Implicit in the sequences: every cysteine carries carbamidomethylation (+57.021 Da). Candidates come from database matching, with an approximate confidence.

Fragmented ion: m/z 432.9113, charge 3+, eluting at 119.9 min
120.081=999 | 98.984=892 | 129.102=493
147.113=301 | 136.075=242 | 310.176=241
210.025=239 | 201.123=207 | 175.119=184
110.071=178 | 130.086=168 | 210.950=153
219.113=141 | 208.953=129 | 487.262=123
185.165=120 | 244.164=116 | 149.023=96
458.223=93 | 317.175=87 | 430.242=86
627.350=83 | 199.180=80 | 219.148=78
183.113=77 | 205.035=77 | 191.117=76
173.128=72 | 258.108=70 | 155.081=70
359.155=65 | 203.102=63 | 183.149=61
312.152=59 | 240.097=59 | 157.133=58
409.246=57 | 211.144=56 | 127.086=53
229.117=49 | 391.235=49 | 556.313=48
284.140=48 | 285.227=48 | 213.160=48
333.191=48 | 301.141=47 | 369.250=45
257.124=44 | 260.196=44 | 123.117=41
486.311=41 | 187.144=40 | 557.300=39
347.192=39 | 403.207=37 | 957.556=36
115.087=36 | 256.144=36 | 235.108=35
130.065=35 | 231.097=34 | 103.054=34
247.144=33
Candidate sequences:
#1 VTEQVLAFVYK - confident
Elemental formula: C62H97N13O17
Monoisotopic mass: 1295.7125 Da
Intensity explained: 43%
Bonds covered: 7 of 10
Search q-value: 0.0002
Protein: Fructose-bisphosphate aldolase (P53442)
Residues: 205-215
Precursor neutral mass: 1295.712 Da
Peak labels:
120.08	imm. F
129.10	y1-H2O
147.11	y1
136.08	imm. Y
310.18	y2
201.12	b2
130.09	y1-NH3
458.22	b4
627.35	y5
183.11	b2-H2O
173.13	a2
359.16	TEQ internal
312.15	b3-H2O
409.25	y3
391.24	y3-H2O
556.31	y4

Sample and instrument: The sample under study is from Schistosoma mansoni. Sample details: material: male posterior third (back end); time: adult, 45 days after mouse infection; sex: male. Digestion of the proteins employed trypsin.